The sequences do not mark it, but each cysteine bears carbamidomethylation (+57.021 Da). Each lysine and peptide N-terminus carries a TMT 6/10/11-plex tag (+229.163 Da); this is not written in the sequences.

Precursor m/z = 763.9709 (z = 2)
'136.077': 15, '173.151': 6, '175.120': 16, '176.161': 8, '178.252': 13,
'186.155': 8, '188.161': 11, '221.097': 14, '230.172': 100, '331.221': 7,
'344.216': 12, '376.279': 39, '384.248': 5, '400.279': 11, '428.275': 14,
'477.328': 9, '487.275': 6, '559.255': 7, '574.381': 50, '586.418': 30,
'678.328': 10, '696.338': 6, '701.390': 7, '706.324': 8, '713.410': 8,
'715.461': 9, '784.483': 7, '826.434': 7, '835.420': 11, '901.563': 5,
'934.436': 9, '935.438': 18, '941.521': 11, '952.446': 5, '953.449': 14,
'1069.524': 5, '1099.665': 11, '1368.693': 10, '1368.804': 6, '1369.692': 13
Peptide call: PTPTSVEPIK, probability 0.99
PTMs: only the fixed ones
Chemical formula: C64[13C]8H121N13[15N]2O20
Theoretical neutral mass: 1525.9121 Da
Precursor neutral mass: 1525.927 Da
Peak identities:
'136.077': 15 <n/a>, '173.151': 6 <n/a>, '175.120': 16 <n/a>, '176.161': 8 <n/a>, '178.252': 13 <n/a>,
'186.155': 8 <n/a>, '188.161': 11 <n/a>, '221.097': 14 <n/a>, '230.172': 100 <tag ion>, '331.221': 7 <n/a>,
'344.216': 12 <n/a>, '376.279': 39 <y1>, '384.248': 5 <n/a>, '400.279': 11 <a2>, '428.275': 14 <b2>,
'477.328': 9 <n/a>, '487.275': 6 <n/a>, '559.255': 7 <n/a>, '574.381': 50 <n/a>, '586.418': 30 <y3>,
'678.328': 10 <n/a>, '696.338': 6 <n/a>, '701.390': 7 <n/a>, '706.324': 8 <n/a>, '713.410': 8 <b5>,
'715.461': 9 <y4>, '784.483': 7 <n/a>, '826.434': 7 <n/a>, '835.420': 11 <n/a>, '901.563': 5 <y6>,
'934.436': 9 <n/a>, '935.438': 18 <n/a>, '941.521': 11 <b7>, '952.446': 5 <n/a>, '953.449': 14 <n/a>,
'1069.524': 5 <n/a>, '1099.665': 11 <y8>, '1368.693': 10 <n/a>, '1368.804': 6 <n/a>, '1369.692': 13 <n/a>

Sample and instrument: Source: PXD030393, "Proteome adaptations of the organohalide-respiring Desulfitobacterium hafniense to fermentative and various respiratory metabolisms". Origin (species): Desulfitobacterium hafniense DCB-2. Desulfitobacterium hafniense strain DCB-2 was grown in six conditions (pyruvate fermentation and five respiratory combinations of electron donors: pyruvate, lactate, H2; and acceptors: fumarate, the organohalide 3-chloro-4-hydroxyphenylacetate) to identify proteins linked to each energy metabolism. Triplicate cultures (18 samples) were split over two TMT10plex sets with a pooled bridge channel, each set fractionated into 12 OFF-Gel fractions. Sample conditions: strain: DCB-2; material: cells; extract: OFF-Gel peptide fraction; fraction: 07. Proteolytic enzyme: trypsin. Which instrument and fragmentation? Orbitrap Fusion Lumos and HCD.